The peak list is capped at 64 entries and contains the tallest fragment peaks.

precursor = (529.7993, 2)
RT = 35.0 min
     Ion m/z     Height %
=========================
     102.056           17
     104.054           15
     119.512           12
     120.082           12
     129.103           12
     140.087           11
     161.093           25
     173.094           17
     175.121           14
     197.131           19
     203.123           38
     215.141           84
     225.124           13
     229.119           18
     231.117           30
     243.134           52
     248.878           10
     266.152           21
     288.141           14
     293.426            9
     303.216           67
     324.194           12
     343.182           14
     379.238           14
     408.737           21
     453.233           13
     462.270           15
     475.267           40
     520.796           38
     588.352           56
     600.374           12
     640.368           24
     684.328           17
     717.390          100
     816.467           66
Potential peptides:
- ELVELGDKR	0.99
Mods: none | Elemental formula: C45H79N13O16 | Theoretical neutral mass: 1057.5768 Da | Precursor mass error: +6.9 ppm | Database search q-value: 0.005 | Observed mass: 1057.584 Da | Specificity: one end was not made by the enzyme | Stretches of unproven order: E1-L2, G6-D7
Matched peaks: 102.06 = a1 | 175.12 = y1 | 215.14 = a2 | 225.12 = b2-H2O | 229.12 = internal VE | 243.13 = b2 | 303.22 = y2 | 324.19 = b3-H2O | 408.74 = y7(2+) | 453.23 = b4-H2O | 475.27 = y4 | 520.80 = precursor-H2O(2+) | 588.35 = y5 | 717.39 = y6 | 816.47 = y7

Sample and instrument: The biological source of the sample is Desulfofundulus sp. TPOSR. The sample: strain: TPOSR (DSM 110707); genome: GCF_011393055.1; material: cells; treatment: methanol (20 mM) as electron donor; time: mid-exponential phase. The proteins had been digested by trypsin. These are HCD spectra acquired on Orbitrap Exploris 480.